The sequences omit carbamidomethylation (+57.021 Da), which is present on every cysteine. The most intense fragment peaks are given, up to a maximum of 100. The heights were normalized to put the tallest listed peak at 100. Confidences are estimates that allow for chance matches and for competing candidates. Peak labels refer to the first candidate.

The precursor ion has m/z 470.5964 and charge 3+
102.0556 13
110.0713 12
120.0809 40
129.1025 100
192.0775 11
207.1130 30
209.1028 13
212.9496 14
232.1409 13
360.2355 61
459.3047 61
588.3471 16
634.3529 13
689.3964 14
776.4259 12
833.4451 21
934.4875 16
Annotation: 102.0556 imm(E) | 120.0809 imm(F) | 129.1025 y1-H2O+ | 360.2355 y3+ | 459.3047 y4+ | 588.3471 y5+ | 634.3529 b6+ | 689.3964 y6+ | 776.4259 y7+ | 833.4451 y8+ | 934.4875 y9+
Call: KLSFTGSTEVGRK
Reliability: firm, 99%
Formula: C61H104N18O20
Monoisotopic mass: 1408.7674 Da
Backbone bonds with an ion: 7 of 12
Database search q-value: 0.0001
Protein match: NAD-dependent succinate-semialdehyde dehydrogenase (NMQ05_14295, A0ACD4B3R4)
Precursor neutral mass: 1408.767 Da
Order not fixed by the main ion series: K1-F4, G11-K13

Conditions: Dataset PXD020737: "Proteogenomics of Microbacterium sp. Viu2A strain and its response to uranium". Sampled organism(s): Microbacterium sp. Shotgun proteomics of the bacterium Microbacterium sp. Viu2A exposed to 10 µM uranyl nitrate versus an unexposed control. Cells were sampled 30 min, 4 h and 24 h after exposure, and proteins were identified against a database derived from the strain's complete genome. Conditions of this sample: strain: Viu2A. The sample was digested using trypsin. Tandem mass spectra were obtained on Q Exactive HF.